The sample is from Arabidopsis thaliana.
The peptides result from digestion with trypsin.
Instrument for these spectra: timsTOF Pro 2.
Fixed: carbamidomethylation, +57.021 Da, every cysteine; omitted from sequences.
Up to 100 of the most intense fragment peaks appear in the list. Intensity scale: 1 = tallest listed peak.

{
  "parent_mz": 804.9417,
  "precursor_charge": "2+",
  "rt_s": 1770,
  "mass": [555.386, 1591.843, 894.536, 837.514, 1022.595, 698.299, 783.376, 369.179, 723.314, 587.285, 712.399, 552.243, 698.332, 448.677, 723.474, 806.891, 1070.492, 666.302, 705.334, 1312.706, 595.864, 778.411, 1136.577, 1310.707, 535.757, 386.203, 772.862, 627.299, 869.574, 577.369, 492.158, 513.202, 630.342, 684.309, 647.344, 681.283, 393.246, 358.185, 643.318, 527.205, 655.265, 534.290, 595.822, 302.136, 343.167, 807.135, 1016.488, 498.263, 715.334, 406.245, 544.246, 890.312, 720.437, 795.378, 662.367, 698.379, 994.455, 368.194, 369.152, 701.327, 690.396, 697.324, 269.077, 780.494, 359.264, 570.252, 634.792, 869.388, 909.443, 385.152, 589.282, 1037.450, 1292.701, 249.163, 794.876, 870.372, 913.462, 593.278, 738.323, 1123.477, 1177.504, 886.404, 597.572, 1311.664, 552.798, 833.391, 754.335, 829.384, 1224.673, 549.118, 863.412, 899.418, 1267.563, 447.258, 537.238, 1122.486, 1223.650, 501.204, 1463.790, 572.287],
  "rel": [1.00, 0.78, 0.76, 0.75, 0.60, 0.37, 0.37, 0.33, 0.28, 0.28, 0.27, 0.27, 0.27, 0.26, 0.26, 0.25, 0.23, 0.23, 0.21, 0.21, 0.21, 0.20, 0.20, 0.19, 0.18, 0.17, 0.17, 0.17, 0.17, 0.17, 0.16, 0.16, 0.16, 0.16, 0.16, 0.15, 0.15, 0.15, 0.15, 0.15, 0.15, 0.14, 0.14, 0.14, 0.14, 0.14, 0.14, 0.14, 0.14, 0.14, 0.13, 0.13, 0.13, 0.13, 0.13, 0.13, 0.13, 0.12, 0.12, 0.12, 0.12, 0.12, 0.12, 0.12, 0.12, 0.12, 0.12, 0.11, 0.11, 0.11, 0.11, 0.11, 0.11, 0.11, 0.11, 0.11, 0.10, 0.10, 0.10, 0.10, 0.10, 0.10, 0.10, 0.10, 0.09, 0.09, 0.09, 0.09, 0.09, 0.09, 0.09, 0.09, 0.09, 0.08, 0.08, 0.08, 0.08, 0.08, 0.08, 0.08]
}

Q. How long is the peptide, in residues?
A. It has 17 residues.

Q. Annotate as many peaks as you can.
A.
359.26  y3+
555.39  y5+
723.47  y7+
780.49  y8+
837.51  y9+
894.54  y10+
1022.60  y11+
1310.71  y14+
712.40  y15++
386.20  b4+
587.29  b6+
715.33  b7+
829.38  b9+
886.40  b10+
1292.70  y14-H2O+
647.34  y14-NH3++
368.19  b4-H2O+
369.18  b4-NH3+
570.25  b6-NH3+
697.32  b7-H2O+
698.30  b7-NH3+
754.34  b8-H2O+
1037.45  b12-NH3+
577.37  int(PAPVLV)

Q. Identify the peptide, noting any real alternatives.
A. {"ANISSNQGGGPAPVLVK": "confident"}

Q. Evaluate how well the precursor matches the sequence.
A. The deviation from the calculated m/z of 804.9388 is +3.6 ppm.